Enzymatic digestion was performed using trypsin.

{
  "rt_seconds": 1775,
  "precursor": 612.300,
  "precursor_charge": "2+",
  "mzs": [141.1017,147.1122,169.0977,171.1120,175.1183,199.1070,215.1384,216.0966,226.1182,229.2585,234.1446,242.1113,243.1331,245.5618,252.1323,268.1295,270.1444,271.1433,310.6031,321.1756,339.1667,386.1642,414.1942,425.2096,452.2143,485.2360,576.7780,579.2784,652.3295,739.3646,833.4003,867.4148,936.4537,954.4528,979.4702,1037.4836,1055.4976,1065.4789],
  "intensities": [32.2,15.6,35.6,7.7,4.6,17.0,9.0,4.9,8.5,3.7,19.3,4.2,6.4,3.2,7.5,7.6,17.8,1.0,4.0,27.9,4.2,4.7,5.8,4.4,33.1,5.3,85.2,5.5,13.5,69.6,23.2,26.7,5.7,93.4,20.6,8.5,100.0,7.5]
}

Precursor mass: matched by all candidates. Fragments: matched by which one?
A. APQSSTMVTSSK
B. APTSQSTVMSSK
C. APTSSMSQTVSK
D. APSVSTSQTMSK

Option B.

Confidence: 99%
Matched peaks:
ion	m/z
a2+	141.1017
y1+	147.1122
b2+	169.0977
internal PT-CO	171.1120
internal PT	199.1070
internal SQ	216.0966
y2+	234.1446
b3-H2O+	252.1323
b3+	270.1444
y3+	321.1756
b4-H2O+	339.1667
internal PTSQ	414.1942
y8-H2O++	425.2096
y4+	452.2143
b5+	485.2360
y11++	576.7780
y6+	652.3295
y7+	739.3646
y8+	867.4148
y9-H2O+	936.4537
y9+	954.4528
y10-H2O+	1037.4836
y10+	1055.4976